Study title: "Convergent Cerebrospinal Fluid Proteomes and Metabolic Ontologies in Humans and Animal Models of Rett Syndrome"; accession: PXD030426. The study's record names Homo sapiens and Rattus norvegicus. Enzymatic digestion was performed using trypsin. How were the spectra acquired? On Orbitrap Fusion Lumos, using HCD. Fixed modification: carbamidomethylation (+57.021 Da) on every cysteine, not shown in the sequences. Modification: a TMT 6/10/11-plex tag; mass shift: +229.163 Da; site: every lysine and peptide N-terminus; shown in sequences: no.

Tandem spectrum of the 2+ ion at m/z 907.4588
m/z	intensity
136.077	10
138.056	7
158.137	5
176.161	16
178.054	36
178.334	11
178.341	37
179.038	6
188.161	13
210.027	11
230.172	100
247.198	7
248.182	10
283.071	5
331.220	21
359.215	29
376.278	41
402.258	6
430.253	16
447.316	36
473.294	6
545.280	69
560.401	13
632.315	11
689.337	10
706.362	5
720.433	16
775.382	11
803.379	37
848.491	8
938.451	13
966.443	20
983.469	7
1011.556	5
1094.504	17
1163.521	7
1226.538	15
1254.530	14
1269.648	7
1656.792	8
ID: EADSGNYQCIAK (99%)
Calculated mass: 1812.9082 Da; Precursor error: -2.8 ppm; Backbone bonds with an ion: 11 of 11; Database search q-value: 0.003; Peptide ends: one end was not made by the enzyme; Residues whose order the peaks leave open: none
Ions assigned: {"230.172": "cleaved tag", "545.280": "b3", "376.278": "y1", "803.379": "b6", "447.316": "y2", "359.215": "b1", "331.220": "a1", "966.443": "b7", "1094.504": "b8", "430.253": "b2", "720.433": "y4", "1226.538": "a9", "1254.530": "b9", "938.451": "a7", "560.401": "y3", "632.315": "b4", "775.382": "a6", "136.077": "Imm-Y", "689.337": "b5", "848.491": "y5", "1269.648": "y9", "402.258": "a2", "1011.556": "y6"}